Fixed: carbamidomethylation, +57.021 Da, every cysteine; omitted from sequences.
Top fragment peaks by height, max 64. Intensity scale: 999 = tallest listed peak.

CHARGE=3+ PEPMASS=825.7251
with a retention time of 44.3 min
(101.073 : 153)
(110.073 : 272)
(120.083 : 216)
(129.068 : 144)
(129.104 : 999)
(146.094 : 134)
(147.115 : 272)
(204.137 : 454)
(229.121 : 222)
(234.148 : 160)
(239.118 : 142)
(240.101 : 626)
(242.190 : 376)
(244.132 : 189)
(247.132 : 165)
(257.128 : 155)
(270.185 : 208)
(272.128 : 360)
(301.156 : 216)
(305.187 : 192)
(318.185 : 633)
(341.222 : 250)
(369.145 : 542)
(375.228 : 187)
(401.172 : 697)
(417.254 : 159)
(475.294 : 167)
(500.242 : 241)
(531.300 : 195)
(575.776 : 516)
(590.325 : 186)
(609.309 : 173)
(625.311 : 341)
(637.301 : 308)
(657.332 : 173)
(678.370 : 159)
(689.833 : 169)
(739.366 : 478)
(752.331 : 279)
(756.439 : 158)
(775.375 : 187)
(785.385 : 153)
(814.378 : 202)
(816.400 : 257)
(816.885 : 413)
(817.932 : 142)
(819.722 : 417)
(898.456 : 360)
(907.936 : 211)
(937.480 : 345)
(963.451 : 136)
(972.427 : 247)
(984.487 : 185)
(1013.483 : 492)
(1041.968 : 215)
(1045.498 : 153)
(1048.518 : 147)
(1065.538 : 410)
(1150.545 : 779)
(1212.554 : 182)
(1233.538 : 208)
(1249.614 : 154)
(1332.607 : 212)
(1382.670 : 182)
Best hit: QQEFQNMELTHHYGEIDKLD - highly likely
Modified residues: none
Formula: C107H159N29O37S
Precursor error: +14.6 ppm
Bonds covered: 6 of 19
Neutral mass: 2474.153 Da
Assignments: 101.073 a1; 110.073 imm H; 120.083 imm F; 229.121 y2-18; 239.118 b2-18; 240.101 b2-17; 247.132 y2; 257.128 b2; 369.145 b3-17; 375.228 y3; 785.385 y13^2; 819.722 precursor-18^3; 907.936 y15^2; 963.451 y16-17^2; 1041.968 b17-18^2; 1045.498 y17^2

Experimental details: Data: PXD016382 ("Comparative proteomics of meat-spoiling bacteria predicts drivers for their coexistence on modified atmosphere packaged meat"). Sample conditions: material: bacterial cells; medium: meat simulation medium; time: exponential growth phase. Enzyme used for proteolysis: trypsin. Measured on Q Exactive HF-X (HCD).